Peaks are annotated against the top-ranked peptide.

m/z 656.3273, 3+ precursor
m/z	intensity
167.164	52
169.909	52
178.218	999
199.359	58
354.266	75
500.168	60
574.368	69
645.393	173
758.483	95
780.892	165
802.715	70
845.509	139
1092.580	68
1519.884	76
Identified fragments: 645.39: y6+, 845.51: y8+, 758.48: y7+, 1092.58: y10+
Likeliest peptide: GGVGK(gg)TTC(cam)SC(cam)SLAVQLSK (60%); or anything else (40%)

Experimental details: The analysed material came from Homo sapiens. The sample: strain: HEK293T; material: cells; genotype: mysterin RING finger mutant (H4014N) overexpression; extract: K-ε-GG ubiquitin remnant peptide enrichment. The proteins were cleaved with trypsin. Mass spectrometer Orbitrap Fusion Lumos, fragmentation HCD.